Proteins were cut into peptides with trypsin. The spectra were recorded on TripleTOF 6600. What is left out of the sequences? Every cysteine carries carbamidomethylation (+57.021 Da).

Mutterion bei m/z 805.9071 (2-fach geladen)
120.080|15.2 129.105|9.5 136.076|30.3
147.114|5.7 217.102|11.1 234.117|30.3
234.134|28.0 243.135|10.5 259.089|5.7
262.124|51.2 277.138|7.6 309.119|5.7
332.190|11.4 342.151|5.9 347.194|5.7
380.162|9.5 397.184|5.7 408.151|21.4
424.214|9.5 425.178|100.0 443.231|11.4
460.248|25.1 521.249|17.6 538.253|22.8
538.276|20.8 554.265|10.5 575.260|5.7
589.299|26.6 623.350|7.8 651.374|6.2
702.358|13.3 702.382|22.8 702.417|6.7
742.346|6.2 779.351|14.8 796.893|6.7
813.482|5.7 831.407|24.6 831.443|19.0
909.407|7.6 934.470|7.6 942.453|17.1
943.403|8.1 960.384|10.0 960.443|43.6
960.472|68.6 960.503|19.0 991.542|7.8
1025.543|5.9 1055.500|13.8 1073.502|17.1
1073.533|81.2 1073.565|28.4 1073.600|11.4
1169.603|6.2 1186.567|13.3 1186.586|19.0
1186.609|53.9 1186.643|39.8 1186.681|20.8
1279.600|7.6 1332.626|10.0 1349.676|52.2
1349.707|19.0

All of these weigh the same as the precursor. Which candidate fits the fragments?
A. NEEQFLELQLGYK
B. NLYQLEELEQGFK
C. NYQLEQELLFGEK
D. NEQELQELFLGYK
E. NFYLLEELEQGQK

E
Matches among the b and y ions: 1 for A, 1 for B, 1 for C, 2 for D and 13 for E.

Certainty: secure
Peak annotations: y1 = 147.114; y3 = 332.190; y4 = 460.248; y5 = 589.299; y6 = 702.382; y7 = 831.407; y8 = 960.472; y9 = 1073.533; y10 = 1186.643; y11 = 1349.707; b2 = 262.124; b3 = 425.178; b4 = 538.276; b10 = 1279.600; y4-NH3 = 443.231; y8-H2O = 942.453; y10-NH3 = 1169.603; b3-NH3 = 408.151; b4-NH3 = 521.249; a3 = 397.184; parent-H2O++ = 796.893; internal LE = 243.135; Imm-F = 120.080; Imm-Y = 136.076